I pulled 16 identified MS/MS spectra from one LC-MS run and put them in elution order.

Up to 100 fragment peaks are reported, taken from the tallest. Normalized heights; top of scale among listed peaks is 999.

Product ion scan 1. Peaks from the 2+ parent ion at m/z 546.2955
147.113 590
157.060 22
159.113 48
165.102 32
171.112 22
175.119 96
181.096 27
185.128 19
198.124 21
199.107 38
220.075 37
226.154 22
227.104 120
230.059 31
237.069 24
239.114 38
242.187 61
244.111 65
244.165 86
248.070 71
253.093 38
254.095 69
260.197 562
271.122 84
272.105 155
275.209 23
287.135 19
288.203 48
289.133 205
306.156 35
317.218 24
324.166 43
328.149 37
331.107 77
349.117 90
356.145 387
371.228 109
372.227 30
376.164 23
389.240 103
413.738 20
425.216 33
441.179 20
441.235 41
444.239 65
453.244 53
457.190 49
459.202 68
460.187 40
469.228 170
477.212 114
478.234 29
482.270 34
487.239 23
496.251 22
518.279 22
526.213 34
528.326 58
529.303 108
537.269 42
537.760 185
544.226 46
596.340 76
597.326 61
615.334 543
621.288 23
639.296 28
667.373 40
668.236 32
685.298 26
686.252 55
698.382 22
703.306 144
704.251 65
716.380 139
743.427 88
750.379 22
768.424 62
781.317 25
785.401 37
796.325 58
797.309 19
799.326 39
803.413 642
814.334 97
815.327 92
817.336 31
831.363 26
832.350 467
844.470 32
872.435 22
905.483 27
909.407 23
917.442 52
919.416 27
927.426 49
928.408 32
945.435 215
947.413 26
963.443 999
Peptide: SVHTAPGPTPK
Confidence: highly likely
Other contenders: n/a
Intensity explained: 13%
Bonds covered: 6 of 10
Protein's organism: Rattus norvegicus
Residues the ladder does not order: S1-V2, P6-T9
What each peak is:
147.113,y1+
244.165,y2+
596.340,y6+
444.239,y9-H2O++
768.424,y8+
453.244,y9++
159.113,a2+
324.166,b3+
667.373,y7+
306.156,b3-H2O+
425.216,b4+
905.483,y9+
496.251,b5+
226.154,y2-H2O+
Further peaks fit a co-eluting peptide: KC[+57.0215]STPEEIK (2+, m/z 546.27): y2+ 260.197, b2+ 289.133, b3+ 376.164, y3+ 389.240, b4+ 477.212, y4+ 518.279, y5+ 615.334, b6+ 703.306, y6+ 716.380, y7+ 803.413, b7+ 832.350, b8+ 945.435, y8+ 963.443

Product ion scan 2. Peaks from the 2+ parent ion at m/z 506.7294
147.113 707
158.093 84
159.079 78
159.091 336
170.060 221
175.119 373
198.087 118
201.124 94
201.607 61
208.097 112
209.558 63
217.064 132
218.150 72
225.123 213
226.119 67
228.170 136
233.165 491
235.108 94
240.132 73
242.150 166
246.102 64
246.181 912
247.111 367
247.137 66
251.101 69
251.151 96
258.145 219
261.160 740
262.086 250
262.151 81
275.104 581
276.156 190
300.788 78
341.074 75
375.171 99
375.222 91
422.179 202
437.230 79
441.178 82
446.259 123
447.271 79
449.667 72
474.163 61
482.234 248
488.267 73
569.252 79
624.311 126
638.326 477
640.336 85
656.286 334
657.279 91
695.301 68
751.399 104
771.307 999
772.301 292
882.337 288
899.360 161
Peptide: LQDSFC[+57.0215]SR
Confidence: almost certain
Other contenders: n/a
Intensity explained: 26%
Bonds covered: 7 of 7
Protein's organism: Rattus norvegicus
Residues the ladder does not order: none
What each peak is:
771.307,y6+
175.119,y1+
656.286,y5+
882.337,y7-NH3+
225.123,b2-NH3+
422.179,y3+
242.150,b2+
899.360,y7+
158.093,y1-NH3+
441.178,y7-H2O++
262.151,y2+
569.252,y4+

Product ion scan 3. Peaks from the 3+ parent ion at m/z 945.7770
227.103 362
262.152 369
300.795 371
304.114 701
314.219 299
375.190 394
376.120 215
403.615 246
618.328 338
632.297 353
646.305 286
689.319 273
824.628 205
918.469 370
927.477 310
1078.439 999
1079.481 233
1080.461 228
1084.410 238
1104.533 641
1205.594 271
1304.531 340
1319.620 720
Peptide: TSDVKDSETDPELVNTGEGKDVQESR
Confidence: highly likely
Other contenders: n/a
Intensity explained: 62%
Bonds covered: 10 of 25
Residues the ladder does not order: T1-D3, V4-D6, S7-D10, P11-E12, L13-V14, G17-E18, G19-D21, V22-E24, S25-R26
What each peak is:
1078.439,b10+
1319.620,y12+
304.114,b3+
1104.533,y10+
918.469,y8+
262.152,y2+
227.103,PE internal
1304.531,b12+
618.328,y5+
646.305,b6+
1205.594,y11+

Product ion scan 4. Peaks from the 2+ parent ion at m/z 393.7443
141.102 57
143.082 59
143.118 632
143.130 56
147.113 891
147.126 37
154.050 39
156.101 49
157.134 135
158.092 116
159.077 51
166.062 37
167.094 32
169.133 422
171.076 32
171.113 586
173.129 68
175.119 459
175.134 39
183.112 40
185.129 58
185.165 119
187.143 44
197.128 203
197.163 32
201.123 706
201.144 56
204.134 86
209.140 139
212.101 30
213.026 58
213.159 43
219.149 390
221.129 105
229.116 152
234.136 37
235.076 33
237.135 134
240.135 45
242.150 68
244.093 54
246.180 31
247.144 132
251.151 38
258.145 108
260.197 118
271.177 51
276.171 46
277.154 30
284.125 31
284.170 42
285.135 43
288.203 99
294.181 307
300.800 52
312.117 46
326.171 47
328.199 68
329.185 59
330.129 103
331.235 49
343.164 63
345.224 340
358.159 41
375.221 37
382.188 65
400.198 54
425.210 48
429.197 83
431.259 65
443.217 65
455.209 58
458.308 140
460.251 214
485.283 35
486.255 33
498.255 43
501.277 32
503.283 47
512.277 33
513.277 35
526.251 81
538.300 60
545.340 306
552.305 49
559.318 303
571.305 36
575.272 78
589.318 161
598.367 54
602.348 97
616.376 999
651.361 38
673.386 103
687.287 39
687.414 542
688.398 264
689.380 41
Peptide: VAASLGIR
Confidence: almost certain
Other contenders: n/a
Intensity explained: 37%
Bonds covered: 7 of 7
Residues the ladder does not order: none
What each peak is:
616.376,y6+
143.118,a2+
171.113,b2+
687.414,y7+
175.119,y1+
345.224,y3+
545.340,y5+
458.308,y4+
158.092,y1-NH3+
258.145,SLG internal
288.203,y2+
242.150,b3+
328.199,y3-NH3+
329.185,b4+
598.367,y6-H2O+
271.177,y2-NH3+
240.135,SLG-H2O internal

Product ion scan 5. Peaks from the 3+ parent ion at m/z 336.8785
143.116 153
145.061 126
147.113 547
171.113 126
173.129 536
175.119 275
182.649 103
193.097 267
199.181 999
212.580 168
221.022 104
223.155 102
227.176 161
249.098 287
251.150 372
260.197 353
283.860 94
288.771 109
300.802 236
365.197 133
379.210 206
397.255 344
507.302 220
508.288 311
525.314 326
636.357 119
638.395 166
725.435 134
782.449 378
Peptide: LIGSIQHLK
Confidence: almost certain
Other contenders: n/a
Intensity explained: 67%
Bonds covered: 7 of 8
Residues the ladder does not order: none
What each peak is:
199.181,a2+
147.113,y1+
782.449,y7+
251.150,HL internal
260.197,y2+
397.255,y3+
525.314,y4+
508.288,y4-NH3+
507.302,y4-H2O+
379.210,IQH internal
638.395,y5+
227.176,b2+
143.116,IG-CO internal
725.435,y6+
145.061,GS internal
171.113,IG internal
223.155,HL-CO internal

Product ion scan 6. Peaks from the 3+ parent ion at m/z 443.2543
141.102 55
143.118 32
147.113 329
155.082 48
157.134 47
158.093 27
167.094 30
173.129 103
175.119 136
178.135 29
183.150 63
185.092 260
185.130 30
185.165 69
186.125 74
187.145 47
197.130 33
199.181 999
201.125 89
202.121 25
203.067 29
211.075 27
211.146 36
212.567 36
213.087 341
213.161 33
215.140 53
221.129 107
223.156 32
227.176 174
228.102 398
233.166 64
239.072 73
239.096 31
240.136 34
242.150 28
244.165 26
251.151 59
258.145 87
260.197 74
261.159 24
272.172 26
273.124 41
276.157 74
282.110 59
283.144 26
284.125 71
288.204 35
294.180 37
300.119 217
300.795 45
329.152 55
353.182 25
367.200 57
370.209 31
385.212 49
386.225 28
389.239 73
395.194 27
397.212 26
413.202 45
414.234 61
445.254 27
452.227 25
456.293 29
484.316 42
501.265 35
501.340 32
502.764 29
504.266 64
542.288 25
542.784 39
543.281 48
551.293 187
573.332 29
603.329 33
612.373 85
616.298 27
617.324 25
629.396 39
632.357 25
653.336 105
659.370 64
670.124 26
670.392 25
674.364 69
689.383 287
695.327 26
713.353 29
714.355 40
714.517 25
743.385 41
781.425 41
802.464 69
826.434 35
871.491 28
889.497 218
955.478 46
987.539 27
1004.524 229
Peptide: LIPDSIGKDIEK
Confidence: almost certain
Other contenders: n/a
Intensity explained: 44%
Bonds covered: 10 of 11
Protein's organism: Rattus norvegicus
Residues the ladder does not order: none
What each peak is:
199.181,a2+
147.113,y1+
689.383,y6+
1004.524,y9+
889.497,y8+
300.119,PDS internal
551.293,y10++
227.176,b2+
258.145,y2-H2O+
276.157,y2+
389.239,y3+
802.464,y7+
504.266,y4+
414.234,IGKD internal
282.110,PDS-H2O internal
543.281,y10-NH3++ isotope
413.202,IPDS internal
542.784,y10-NH3++
502.764,y9++
871.491,y8-H2O+
445.254,y8++
632.357,y5+
542.288,y10-H2O++

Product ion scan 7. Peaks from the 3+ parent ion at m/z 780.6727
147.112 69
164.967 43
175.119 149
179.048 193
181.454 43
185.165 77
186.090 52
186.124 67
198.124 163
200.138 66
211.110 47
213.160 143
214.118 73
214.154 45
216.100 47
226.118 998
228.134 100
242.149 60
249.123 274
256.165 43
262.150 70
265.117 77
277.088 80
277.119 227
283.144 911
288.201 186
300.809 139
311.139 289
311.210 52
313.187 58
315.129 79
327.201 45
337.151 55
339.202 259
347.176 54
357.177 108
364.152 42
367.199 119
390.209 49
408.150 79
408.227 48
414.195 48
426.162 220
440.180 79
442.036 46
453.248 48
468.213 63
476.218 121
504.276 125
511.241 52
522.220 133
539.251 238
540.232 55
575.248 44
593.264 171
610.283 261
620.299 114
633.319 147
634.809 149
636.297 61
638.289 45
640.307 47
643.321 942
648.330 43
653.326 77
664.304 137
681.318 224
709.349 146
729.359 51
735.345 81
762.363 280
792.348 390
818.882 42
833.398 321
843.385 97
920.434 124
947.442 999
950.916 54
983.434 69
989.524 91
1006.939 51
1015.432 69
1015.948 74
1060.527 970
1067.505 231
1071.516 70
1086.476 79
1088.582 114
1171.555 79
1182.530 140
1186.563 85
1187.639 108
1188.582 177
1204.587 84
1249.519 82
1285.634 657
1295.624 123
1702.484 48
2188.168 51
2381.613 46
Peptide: FYEAEM[+15.9949]EELDFKGDTEQSR
Confidence: almost certain
Other contenders: n/a
Intensity explained: 19%
Bonds covered: 11 of 18
Protein's organism: Rattus norvegicus
Residues the ladder does not order: F1-Y2, A4-E8, G13-D14, T15-E16
What each peak is:
283.144,a2+
792.348,y7+
311.139,b2+
1067.505,y9+
175.119,y1+
1182.530,y10+
920.434,y8+
1295.624,y11+
620.299,y5+
440.180,b3+
262.150,y2+
1015.432,y17++
983.434,y17-CH4SO++
950.916,y16++
1006.939,y17-NH3++
390.209,y3+
Further peaks fit a co-eluting peptide: FEPQINAEESEIR (2+, m/z 781.38): b2+ 277.119, y2+ 288.201, y4+ 504.276, y5+ 633.319, b6+ 729.359, y6+ 762.363, y7+ 833.398, y8+ 947.442, y9+ 1060.527, y10+ 1188.582, y11+ 1285.634

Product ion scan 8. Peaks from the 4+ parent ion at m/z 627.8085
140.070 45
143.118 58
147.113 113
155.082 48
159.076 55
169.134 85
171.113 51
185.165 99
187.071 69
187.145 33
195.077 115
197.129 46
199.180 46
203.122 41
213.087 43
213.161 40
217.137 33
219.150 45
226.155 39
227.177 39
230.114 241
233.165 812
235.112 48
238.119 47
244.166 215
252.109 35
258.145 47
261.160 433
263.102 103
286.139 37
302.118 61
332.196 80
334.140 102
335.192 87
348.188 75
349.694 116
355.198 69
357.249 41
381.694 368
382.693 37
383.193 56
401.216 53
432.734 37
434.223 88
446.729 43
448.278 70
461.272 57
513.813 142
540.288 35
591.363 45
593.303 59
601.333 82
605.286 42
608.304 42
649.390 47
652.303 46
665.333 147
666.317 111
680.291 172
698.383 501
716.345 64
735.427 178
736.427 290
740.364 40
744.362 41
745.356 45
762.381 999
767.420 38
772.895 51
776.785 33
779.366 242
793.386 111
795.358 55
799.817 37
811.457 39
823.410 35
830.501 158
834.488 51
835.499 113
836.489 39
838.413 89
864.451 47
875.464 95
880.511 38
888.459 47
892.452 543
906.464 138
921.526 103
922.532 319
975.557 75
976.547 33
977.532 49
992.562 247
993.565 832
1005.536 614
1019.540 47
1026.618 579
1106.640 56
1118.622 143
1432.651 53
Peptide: ETAVFDAVMIC[+57.0215]SGHHVYPHLPK
Confidence: highly likely
Other contenders: n/a
Intensity explained: 6%
Bonds covered: 7 of 21
Protein's organism: Rattus norvegicus
Residues the ladder does not order: E1-V8, C11-Y17, P18-H19
What each peak is:
244.166,y2+
147.113,y1+
838.413,y14++
716.345,y12++
383.193,b4-H2O+
772.895,y13++
591.363,y5+
213.087,b2-H2O+
357.249,y3+
226.155,y2-H2O+
Further peaks fit a co-eluting peptide: VGEGEHAVLLLPGM[+15.9949]LGSGK (3+, m/z 627.34): b3+ 286.139, y4+ 348.188, y5+ 461.272, y6+ 608.304, y7+ 665.333, y8+ 762.381, b8+ 779.366, y9+ 875.464, b9+ 892.452, b10+ 1005.536, b11+ 1118.622

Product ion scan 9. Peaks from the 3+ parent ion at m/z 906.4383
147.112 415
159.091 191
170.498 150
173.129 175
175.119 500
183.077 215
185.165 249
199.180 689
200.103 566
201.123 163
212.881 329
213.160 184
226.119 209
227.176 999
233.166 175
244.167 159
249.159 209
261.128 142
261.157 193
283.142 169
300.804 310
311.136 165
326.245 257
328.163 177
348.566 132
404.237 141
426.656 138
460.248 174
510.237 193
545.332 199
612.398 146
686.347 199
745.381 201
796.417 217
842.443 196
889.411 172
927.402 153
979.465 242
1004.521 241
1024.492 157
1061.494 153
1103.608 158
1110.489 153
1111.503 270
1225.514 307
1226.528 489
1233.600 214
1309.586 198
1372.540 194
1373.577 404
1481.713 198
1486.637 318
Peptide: AQQAEAAQEEGLC[+57.0215]LDVHALEELHR
Confidence: highly likely
Other contenders: n/a
Intensity explained: 21%
Bonds covered: 8 of 23
Protein's organism: Rattus norvegicus
Residues the ladder does not order: A1-Q2, A4-A7, Q8-E9, E10-D15, H17-A18, L19-H23
What each peak is:
200.103,b2+
175.119,y1+
1004.521,y8+
796.417,y6+
183.077,b2-NH3+
510.237,b5-H2O+
328.163,b3+
311.136,b3-NH3+
1103.608,y9+
1024.492,y17++
927.402,b9+

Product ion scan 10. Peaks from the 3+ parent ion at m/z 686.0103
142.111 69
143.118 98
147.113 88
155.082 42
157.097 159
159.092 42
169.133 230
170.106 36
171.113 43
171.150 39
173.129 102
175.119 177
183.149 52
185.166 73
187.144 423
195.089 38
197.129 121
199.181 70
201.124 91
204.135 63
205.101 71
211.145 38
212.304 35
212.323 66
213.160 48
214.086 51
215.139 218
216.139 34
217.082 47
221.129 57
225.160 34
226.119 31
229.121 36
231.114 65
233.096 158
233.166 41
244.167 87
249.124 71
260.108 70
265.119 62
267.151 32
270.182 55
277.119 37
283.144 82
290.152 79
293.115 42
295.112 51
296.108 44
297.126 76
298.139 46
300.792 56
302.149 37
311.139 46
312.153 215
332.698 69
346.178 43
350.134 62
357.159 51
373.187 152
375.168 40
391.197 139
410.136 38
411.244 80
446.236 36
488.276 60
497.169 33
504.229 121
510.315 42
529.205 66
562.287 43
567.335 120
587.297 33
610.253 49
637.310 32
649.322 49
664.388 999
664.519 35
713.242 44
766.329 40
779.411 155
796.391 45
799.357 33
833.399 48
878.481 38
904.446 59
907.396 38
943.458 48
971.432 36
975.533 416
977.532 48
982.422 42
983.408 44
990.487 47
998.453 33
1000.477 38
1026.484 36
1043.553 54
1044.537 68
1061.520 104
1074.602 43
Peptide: GVLSDFM[+15.9949]TDVPVDPGVVHR
Confidence: almost certain
Other contenders: n/a
Intensity explained: 35%
Bonds covered: 12 of 18
Protein's organism: Rattus norvegicus
Residues the ladder does not order: G1-V2, S4-M7, T8-D9, V17-H18
What each peak is:
664.388,y6+
975.533,y9+
312.153,DVP internal
175.119,y1+
157.097,b2+
779.411,y7+
567.335,y5+
411.244,y3+
332.698,y6++
350.134,SDF internal
488.276,y9++
270.182,b3+
1074.602,y10+
510.315,y4+
982.422,b9+
766.329,b7+
878.481,y8+
410.136,DFM[+15.9949] internal
497.169,SDFM[+15.9949] internal

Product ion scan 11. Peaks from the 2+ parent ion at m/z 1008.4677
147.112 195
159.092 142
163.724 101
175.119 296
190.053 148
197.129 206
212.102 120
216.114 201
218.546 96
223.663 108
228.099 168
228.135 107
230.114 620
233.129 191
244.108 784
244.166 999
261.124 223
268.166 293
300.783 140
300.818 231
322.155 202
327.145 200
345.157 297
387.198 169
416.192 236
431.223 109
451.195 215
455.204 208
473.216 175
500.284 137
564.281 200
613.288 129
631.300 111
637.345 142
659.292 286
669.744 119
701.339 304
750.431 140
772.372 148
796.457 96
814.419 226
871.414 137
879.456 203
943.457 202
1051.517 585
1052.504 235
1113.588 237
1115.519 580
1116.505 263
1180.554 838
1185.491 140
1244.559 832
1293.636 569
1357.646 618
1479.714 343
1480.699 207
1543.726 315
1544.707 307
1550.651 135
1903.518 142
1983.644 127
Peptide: GWTQWIEGDELHLEM[+15.9949]R
Confidence: almost certain
Other contenders: n/a
Intensity explained: 63%
Bonds covered: 13 of 15
Protein's organism: Rattus norvegicus
Residues the ladder does not order: G1-W2, G8-D9
What each peak is:
1180.554,y10-CH4SO+
1244.559,y10+
244.108,b2+
230.114,TQ internal
1357.646,y11+
1051.517,y9-CH4SO+
1115.519,y9+
1293.636,y11-CH4SO+
1543.726,y12+
701.339,y5+
345.157,b3+
175.119,y1+
659.292,b5+
416.192,WTQ internal
814.419,y6+
451.195,y3+
455.204,b4-H2O+
943.457,y7+
322.155,y2+
216.114,a2+
327.145,b3-H2O+
564.281,y4+
473.216,b4+
387.198,y3-CH4SO+
772.372,b6+
159.092,imm(W)
637.345,y5-CH4SO+
1185.491,b10-NH3+
750.431,y6-CH4SO+
500.284,y4-CH4SO+
212.102,TQ-H2O internal
631.300,a5+

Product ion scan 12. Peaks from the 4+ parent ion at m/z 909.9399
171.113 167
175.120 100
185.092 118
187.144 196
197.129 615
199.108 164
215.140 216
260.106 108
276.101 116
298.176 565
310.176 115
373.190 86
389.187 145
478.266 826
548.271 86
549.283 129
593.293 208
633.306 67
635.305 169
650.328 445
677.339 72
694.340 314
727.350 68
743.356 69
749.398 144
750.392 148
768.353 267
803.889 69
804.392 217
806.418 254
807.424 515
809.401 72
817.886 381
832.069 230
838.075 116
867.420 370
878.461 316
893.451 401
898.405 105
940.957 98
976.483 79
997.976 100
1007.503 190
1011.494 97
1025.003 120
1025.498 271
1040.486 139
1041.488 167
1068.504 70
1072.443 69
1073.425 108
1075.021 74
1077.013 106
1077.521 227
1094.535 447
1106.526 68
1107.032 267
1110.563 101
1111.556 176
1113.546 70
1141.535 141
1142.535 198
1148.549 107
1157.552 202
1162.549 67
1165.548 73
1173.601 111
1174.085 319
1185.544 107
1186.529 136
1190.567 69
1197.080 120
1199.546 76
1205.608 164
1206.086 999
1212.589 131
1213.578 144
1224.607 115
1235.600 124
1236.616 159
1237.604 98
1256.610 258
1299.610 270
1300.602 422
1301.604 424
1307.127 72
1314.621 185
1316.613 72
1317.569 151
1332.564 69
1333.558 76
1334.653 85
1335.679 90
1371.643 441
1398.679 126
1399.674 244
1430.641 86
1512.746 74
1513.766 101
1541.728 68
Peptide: MKGYSFGHPSSVAGEVVFNTGLGGYSEALTDPAYK
Confidence: almost certain
Other contenders: n/a
Intensity explained: 29%
Bonds covered: 17 of 34
Protein's organism: Rattus norvegicus
Residues the ladder does not order: M1-E15, T20-G21, P32-A33, Y34-K35
What each peak is:
478.266,y4+
807.424,y7+
1094.535,y10+
1371.643,y13+
817.886,b16++
867.420,b17++
878.461,y8+
694.340,y6+
768.353,b15++
1107.032,y21-H2O++
1077.521,b21++ isotope
593.293,y5+
1007.503,y9+
1314.621,y12+
310.176,y2+
1077.013,b21++
997.976,b19++
940.957,b18++
1068.504,b21-NH3++
1190.567,b24++
Further peaks fit a co-eluting peptide: LTTPTYGDLNHLVSATM[+15.9949]SGVTTC[+57.0215]LR (3+, m/z 908.78): y1+ 175.120, b2+ 215.140, y4+ 549.283, y5+ 650.328, y6+ 749.398, y7+ 806.418, y8+ 893.451, y9+ 1040.486, y10+ 1141.535, b11+ 1213.578, y12+ 1299.610, y13+ 1398.679

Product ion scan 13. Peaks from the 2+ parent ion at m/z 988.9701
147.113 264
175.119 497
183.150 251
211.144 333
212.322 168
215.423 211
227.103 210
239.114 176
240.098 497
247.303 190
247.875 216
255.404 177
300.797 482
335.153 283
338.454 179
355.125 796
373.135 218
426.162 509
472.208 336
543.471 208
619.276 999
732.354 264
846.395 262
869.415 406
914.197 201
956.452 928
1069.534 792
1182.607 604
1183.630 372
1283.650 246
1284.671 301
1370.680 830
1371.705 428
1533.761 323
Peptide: EQDAYSTLLSHIFHC[+57.0215]R
Confidence: almost certain
Other contenders: n/a
Intensity explained: 59%
Bonds covered: 12 of 15
Protein's organism: Rattus norvegicus
Residues the ladder does not order: E1-D3, Y5-S6
What each peak is:
619.276,y4+
956.452,y7+
355.125,b3-H2O+
1069.534,y8+
1182.607,y9+
426.162,b4-H2O+
240.098,b2-H2O+
175.119,y1+
869.415,y6+
472.208,y3+
1533.761,y12+
335.153,y2+
732.354,y5+
1283.650,y10+
373.135,b3+

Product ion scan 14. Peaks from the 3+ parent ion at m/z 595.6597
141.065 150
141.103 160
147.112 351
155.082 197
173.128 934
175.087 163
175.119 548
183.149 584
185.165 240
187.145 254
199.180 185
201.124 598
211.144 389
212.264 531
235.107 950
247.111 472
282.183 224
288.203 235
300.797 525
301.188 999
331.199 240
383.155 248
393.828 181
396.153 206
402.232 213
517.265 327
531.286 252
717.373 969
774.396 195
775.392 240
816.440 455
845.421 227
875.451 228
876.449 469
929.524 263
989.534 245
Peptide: ESQSILTPLVSLDTPGK
Confidence: highly likely
Other contenders: n/a
Intensity explained: 24%
Bonds covered: 6 of 16
Residues the ladder does not order: E1-P8, S11-D13, P15-G16
What each peak is:
301.188,y3+
717.373,y7+
816.440,y8+
147.112,y1+
929.524,y9+
402.232,y4+

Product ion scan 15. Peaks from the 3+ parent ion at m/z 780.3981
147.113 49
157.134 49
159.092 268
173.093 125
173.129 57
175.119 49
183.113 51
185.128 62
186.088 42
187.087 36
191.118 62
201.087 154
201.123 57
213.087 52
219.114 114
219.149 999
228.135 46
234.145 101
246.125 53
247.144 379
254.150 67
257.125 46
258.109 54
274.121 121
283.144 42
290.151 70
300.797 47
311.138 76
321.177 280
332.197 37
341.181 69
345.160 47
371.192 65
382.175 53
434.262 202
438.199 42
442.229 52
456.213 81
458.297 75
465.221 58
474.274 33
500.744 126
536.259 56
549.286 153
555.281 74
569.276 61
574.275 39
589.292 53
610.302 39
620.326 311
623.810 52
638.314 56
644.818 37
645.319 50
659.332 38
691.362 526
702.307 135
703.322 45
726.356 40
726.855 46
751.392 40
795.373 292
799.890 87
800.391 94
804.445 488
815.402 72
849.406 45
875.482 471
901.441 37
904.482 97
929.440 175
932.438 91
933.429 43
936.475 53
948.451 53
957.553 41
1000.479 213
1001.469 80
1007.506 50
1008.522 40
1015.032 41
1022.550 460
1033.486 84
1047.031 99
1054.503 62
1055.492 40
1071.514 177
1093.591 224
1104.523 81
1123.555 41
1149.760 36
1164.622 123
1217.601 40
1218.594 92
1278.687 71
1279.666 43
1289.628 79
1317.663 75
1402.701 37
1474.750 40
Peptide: VFPDKDVM[+15.9949]LNAAFALAADISSK
Confidence: highly likely
Other contenders: n/a
Intensity explained: 58%
Bonds covered: 14 of 21
Protein's organism: Rattus norvegicus
Residues the ladder does not order: V1-F2, P3-M8, L9-N10
What each peak is:
219.149,a2+
691.362,y7+
804.445,y8+
875.482,y9+
1022.550,y10+
247.144,b2+
620.326,y6+
321.177,y3+
1093.591,y11+
434.262,y4+
549.286,y5+
702.307,PDKDVM[+15.9949] internal
1164.622,y12+
219.114,AF internal
234.145,y2+
1047.031,y20++
1317.663,b12+
555.281,PDKDV internal
290.151,AAF internal
341.181,PDK internal
371.192,LAAD internal
191.118,AF-CO internal
185.128,AL internal
173.129,IS-CO internal
201.123,IS internal
258.109,AAD internal
948.451,b8+
623.810,b11++
213.087,PD internal
183.113,IS-H2O internal
157.134,AL-CO internal
147.113,y1+
257.125,NAA internal
228.135,LN internal
186.088,NA internal
1015.032,y20-CH4SO++
659.332,b12++
332.197,FAL internal

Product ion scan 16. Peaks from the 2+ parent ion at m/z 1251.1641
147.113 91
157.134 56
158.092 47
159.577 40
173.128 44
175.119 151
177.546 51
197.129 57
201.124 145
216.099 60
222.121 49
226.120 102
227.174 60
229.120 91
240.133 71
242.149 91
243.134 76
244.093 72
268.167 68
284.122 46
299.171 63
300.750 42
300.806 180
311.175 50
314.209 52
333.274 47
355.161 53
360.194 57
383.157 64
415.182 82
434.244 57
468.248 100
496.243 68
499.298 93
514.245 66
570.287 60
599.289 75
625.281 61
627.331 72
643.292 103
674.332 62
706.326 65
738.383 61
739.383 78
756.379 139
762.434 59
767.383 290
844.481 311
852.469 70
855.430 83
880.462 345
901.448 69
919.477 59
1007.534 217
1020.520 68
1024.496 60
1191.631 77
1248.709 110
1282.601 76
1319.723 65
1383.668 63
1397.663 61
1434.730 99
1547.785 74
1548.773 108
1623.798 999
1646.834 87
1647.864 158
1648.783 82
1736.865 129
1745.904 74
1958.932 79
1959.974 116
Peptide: EVGDIEIVVNNAGAIYPADLLSTK
Confidence: highly likely
Other contenders: n/a
Intensity explained: 27%
Bonds covered: 10 of 23
Protein's organism: Rattus norvegicus
Residues the ladder does not order: E1-V2, G3-I5, A12-I15, P17-T23
What each peak is:
844.481,y8+
1007.534,y9+
201.124,a2+
756.379,b7+
1736.865,b17-H2O+
643.292,b6+
242.149,GAI internal
147.113,y1+
229.120,b2+
855.430,b8+
415.182,GDIE internal
1547.785,y15+
496.243,b5-H2O+
514.245,b5+
1319.723,y13+
383.157,b4-H2O+
625.281,b6-H2O+
314.209,LLS internal
284.122,PAD internal

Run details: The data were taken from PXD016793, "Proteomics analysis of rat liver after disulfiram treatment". Organism(s): Rattus norvegicus. Peptides were generated by digestion with trypsin. How were the spectra acquired? On Q Exactive, using HCD.